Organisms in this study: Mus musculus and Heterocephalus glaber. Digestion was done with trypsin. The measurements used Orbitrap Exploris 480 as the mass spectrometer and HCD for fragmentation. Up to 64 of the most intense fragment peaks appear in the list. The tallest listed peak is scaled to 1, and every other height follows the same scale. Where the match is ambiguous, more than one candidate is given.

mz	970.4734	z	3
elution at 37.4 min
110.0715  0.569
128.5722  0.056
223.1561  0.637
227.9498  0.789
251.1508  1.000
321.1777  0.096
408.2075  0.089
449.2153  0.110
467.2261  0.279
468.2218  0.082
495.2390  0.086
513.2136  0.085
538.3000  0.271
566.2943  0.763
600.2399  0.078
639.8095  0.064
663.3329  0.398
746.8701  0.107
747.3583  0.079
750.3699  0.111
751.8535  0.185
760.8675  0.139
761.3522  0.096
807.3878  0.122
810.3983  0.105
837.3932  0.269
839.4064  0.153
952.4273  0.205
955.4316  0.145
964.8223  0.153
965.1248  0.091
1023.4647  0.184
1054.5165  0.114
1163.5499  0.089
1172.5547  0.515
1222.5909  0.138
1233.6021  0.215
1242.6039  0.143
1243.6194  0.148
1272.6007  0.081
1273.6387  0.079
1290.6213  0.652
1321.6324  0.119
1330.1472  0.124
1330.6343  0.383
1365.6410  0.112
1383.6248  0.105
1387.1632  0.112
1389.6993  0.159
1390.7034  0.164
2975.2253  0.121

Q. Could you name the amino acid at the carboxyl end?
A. That is lysine (K).

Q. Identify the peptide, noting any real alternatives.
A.
- HLSEVPSC(cam)SVSISHVGPIADSSPASSSSK - 0.99

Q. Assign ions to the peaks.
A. 110.0715 is imm. H | 223.1561 is a2 | 251.1508 is b2 | 321.1777 is y3 | 408.2075 is y4 | 449.2153 is b4-H2O | 467.2261 is b4 | 495.2390 is y5 | 538.3000 is a5 | 566.2943 is b5 | 639.8095 is b12-H2O^2 | 663.3329 is b6 | 750.3699 is b7 | 751.8535 is b14-H2O^2 | 760.8675 is b14^2 | 807.3878 is y17^2 | 810.3983 is b15^2 | 837.3932 is y9 | 952.4273 is y10 | 1023.4647 is y11 | 1163.5499 is b23-H2O^2 | 1172.5547 is b23^2 | 1233.6021 is y13 | 1242.6039 is b25-H2O^2 | 1272.6007 is y14-H2O | 1290.6213 is y14 | 1321.6324 is y27-NH3^2 | 1330.1472 is y27^2 | 1365.6410 is b13-H2O | 1389.6993 is y15 | 1390.7034 is y15 M+1